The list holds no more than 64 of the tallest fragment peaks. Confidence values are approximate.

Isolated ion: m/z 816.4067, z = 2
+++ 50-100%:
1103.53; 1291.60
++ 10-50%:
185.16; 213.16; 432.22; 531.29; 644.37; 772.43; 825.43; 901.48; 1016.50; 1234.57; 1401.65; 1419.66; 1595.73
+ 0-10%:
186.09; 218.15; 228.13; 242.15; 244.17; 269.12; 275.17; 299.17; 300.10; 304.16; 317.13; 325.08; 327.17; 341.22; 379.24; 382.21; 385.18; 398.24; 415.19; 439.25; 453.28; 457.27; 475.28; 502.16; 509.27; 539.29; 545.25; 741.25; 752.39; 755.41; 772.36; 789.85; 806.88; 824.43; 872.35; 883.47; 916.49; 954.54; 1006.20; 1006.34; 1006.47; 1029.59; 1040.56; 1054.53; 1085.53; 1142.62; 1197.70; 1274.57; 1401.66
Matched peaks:
| m/z | ion |
|---|---|
| 304.16 | y2+ |
| 432.22 | y3+ |
| 531.29 | y4+ |
| 644.37 | y5+ |
| 772.43 | y6+ |
| 901.48 | y7+ |
| 1016.50 | y8+ |
| 1103.53 | y9+ |
| 1234.57 | y10+ |
| 1291.60 | y11+ |
| 1419.66 | y12+ |
| 213.16 | b2+ |
| 341.22 | b3+ |
| 398.24 | b4+ |
| 415.19 | y3-NH3+ |
| 755.41 | y6-NH3+ |
| 883.47 | y7-H2O+ |
| 1085.53 | y9-H2O+ |
| 1274.57 | y11-NH3+ |
| 1401.65 | y12-H2O+ |
| 185.16 | a2+ |
| 186.09 | internal QG |
| 228.13 | internal VQ |
| 242.15 | internal LQ |
| 299.17 | internal LQG |
| 317.13 | internal QGM |
Proposed peptide: VLQGMSDEQIVQER
Confidence: confident
Could also be: none in contention
Monoisotopic mass: 1630.7985 Da
Matched intensity: 67%
Bond coverage: 11 of 13
Taxon: Saccharomyces cerevisiae
Measured neutral mass: 1630.799 Da
Order not fixed by the main ion series: V1-L2, E13-R14

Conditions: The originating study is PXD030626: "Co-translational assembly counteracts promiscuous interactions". The sample material stems from Saccharomyces cerevisiae. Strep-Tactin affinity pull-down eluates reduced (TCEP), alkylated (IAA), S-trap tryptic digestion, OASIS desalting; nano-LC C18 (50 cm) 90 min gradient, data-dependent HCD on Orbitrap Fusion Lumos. The protein sample was treated with trypsin for digestion. Instrument for these spectra: Orbitrap Fusion Lumos. These are deconvoluted peaks, so an ion of higher charge, the precursor included, can appear at its 1+ m/z.